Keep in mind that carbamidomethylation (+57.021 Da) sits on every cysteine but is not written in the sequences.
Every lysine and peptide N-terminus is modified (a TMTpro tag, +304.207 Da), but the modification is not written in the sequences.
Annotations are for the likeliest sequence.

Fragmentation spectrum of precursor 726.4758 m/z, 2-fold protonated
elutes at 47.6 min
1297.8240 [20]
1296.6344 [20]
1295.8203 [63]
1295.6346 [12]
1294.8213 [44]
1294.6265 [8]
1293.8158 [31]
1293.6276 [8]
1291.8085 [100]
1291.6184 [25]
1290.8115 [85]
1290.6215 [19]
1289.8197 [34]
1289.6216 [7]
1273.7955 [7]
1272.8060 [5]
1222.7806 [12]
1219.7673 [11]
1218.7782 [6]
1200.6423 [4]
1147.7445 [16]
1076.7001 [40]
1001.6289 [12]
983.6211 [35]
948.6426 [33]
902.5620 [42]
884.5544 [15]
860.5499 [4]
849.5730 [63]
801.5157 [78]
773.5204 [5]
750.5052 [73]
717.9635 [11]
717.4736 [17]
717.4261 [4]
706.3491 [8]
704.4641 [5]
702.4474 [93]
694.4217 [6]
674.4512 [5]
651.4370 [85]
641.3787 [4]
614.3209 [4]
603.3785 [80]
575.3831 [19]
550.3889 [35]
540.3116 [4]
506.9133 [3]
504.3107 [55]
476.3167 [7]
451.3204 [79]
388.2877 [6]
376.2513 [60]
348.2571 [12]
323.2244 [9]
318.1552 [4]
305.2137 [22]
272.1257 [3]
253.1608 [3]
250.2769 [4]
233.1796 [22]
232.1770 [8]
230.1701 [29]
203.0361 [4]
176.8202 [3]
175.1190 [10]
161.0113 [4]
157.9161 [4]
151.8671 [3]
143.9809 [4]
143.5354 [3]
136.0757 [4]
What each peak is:
451.3204 y1 +K
550.3889 y2 +V
651.4370 y3 +T
750.5052 y4 +V
849.5730 y5 +V
948.6426 y6 +V
1076.7001 y7 +Q
376.2513 b1 +A
504.3107 b2 +Q
603.3785 b3 +V
702.4474 b4 +V
801.5157 b5 +V
902.5620 b6 +T
1001.6289 b7 +V
884.5544 b6-H2O
983.6211 b7-H2O
348.2571 a1
476.3167 a2
575.3831 a3
674.4512 a4
773.5204 a5
717.4736 precursor-H2O 2+
717.9635 precursor-NH3 2+
305.2137 whole tag
Call: AQVVVTVK, probability 0.99
Monoisotopic mass: 1450.9368 Da; Explained intensity: 58%; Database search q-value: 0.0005; Organism: Mus musculus; Neutral mass: 1450.937 Da; Order not shown by the fragments: none

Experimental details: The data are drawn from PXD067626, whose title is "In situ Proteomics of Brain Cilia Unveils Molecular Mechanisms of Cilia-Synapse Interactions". The sample was obtained from Mus musculus. The sample: extract: streptavidin-enriched biotinylated proteins; fraction: fraction 9. Digestion was done with trypsin. The experiment used HCD for fragmentation.